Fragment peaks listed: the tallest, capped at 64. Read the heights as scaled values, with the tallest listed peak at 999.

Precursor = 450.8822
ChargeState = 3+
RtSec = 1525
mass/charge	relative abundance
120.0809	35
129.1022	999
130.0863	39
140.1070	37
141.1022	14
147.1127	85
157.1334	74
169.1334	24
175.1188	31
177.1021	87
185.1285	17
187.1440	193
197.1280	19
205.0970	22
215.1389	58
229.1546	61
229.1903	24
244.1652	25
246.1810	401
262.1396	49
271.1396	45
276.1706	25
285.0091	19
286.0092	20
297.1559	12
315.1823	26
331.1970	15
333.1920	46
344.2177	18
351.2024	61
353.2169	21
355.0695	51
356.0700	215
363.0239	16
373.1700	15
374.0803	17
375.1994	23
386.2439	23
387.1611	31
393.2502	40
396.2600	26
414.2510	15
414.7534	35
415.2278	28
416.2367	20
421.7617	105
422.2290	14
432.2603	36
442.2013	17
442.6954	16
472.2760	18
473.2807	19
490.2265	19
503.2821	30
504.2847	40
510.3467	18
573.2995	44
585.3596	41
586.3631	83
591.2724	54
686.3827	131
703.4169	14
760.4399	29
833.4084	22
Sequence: ALDSMK[GG]TDAER
Chance of being right: 0.90
Mods: a diglycine remnant of ubiquitin on K6
Formula: C53H91N17O22S
Calculated mass: 1349.6245 Da
Bonds covered: 6 of 10
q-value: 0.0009
Measured neutral mass: 1349.625 Da
Stretches of unproven order: A1-L2, D3-M5, A9-E10
What each peak is: a_2 at 157.1334, y_1 at 175.1188, b_2 at 185.1285, y_3 at 375.1994, y_4 at 490.2265, y_5 at 591.2724, y_6 at 833.4084

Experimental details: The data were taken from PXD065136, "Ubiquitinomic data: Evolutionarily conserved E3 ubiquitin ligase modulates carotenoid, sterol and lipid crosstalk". Species sampled: Phaffia rhodozyma. The sample: strain: CBS 6938; material: cells; time: 12 h culture; extract: K-ε-GG ubiquitin remnant peptide enrichment. Proteolysis: trypsin. These are HCD spectra acquired on Q Exactive HF-X.